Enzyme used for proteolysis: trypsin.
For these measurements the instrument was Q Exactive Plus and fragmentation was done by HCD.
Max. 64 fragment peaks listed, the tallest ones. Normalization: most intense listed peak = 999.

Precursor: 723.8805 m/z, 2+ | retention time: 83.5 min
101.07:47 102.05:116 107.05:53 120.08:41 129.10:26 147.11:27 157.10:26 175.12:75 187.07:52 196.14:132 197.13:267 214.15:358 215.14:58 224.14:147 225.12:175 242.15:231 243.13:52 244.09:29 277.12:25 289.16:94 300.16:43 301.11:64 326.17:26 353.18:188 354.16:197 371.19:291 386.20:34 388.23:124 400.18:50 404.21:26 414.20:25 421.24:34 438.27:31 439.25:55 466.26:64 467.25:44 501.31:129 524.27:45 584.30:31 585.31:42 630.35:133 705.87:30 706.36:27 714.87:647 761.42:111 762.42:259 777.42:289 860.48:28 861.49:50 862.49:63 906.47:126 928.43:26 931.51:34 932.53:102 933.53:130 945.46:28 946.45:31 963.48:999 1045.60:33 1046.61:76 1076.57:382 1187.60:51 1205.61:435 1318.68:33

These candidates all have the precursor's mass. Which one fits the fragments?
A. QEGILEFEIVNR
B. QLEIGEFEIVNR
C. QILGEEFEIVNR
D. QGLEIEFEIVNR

It is B, QLEIGEFEIVNR. Totals of matched b and y ions: 9 for A, 13 for B, 11 for C and 9 for D.

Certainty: almost certain, 99%
Fragment annotation:
175.12 → y1
289.16 → y2
388.23 → y3
501.31 → y4
630.35 → y5
777.42 → y6
906.47 → y7
963.48 → y8
1076.57 → y9
1205.61 → y10
242.15 → b2
371.19 → b3
946.45 → b8
1187.60 → y10-H2O
224.14 → b2-H2O
225.12 → b2-NH3
353.18 → b3-H2O
354.16 → b3-NH3
466.26 → b4-H2O
467.25 → b4-NH3
524.27 → b5-NH3
928.43 → b8-H2O
101.07 → a1
214.15 → a2
714.87 → precursor-H2O(2+)
187.07 → internal GE
215.14 → internal LE-CO
243.13 → internal LE
277.12 → internal EF
300.16 → internal EIG
102.05 → Imm-E
120.08 → Imm-F
Further peaks fit a co-eluting peptide: VGGGEIAVPFLQEK (2+, m/z 722.40): y1 147.11, b2 157.10, b5 400.18, y3 404.21, b7 584.30, y6 761.42, y7 860.48